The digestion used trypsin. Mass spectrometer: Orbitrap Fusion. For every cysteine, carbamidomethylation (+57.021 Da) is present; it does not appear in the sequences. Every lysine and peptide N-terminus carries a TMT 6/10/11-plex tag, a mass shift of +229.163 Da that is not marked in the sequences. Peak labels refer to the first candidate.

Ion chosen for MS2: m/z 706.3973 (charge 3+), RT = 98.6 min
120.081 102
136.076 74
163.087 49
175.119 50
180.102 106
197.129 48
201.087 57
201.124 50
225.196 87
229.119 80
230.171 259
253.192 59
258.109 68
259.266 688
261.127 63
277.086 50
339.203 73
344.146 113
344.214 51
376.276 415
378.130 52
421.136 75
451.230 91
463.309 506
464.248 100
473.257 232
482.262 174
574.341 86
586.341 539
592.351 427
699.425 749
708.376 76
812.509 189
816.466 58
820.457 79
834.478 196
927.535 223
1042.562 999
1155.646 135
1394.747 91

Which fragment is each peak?
201.124 = LD-CO internal, 229.119 = LD internal, 230.171 = tag ion, 258.109 = QE internal, 344.146 = LDD internal, 344.214 = b1+, 376.276 = y1+, 463.309 = y2+, 473.257 = b2+, 574.341 = y3-H2O+, 586.341 = b3+, 592.351 = y3+, 699.425 = b4+, 812.509 = b5+, 816.466 = y5-H2O+, 834.478 = y5+, 927.535 = b6+, 1042.562 = b7+, 1155.646 = b8+, 1394.747 = b10-H2O+

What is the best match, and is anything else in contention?
NELLLDDLQELESK, very strong, 99%